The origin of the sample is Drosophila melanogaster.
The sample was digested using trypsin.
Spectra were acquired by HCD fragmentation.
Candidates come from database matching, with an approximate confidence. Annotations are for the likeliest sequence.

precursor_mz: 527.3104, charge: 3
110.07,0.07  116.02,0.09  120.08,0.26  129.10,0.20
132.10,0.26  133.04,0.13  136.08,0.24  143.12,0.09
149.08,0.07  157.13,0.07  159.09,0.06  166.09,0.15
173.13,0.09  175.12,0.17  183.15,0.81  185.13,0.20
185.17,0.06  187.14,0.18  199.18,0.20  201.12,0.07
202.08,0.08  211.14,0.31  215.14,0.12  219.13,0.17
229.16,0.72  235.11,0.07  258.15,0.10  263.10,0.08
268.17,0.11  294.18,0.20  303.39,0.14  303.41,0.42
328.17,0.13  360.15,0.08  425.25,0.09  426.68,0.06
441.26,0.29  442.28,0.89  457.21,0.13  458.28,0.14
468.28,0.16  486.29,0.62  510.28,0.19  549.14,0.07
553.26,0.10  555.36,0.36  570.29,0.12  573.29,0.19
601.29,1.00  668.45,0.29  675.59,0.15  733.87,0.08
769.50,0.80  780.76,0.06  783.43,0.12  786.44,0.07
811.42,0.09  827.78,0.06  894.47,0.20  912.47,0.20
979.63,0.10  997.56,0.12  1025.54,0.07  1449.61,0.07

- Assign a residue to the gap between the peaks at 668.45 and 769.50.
  A gap of 101.05 fits threonine (T), residue mass 101.05.

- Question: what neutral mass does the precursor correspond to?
  It comes to 1578.909 Da, via (m/z − 1.00728) × 3.

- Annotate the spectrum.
  175.12,y1
442.28,y4
555.36,y5
668.45,y6
769.50,y7
979.63,y9
328.17,b3
441.26,b4
601.29,b5
811.42,b7
912.47,b8
425.25,y4-NH3
894.47,b8-H2O
573.29,a5
783.43,a7
268.17,internal PLG
133.04,imm. C(cam)

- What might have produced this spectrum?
  1. RGNLC(+57.02)PITILPLGR [99%]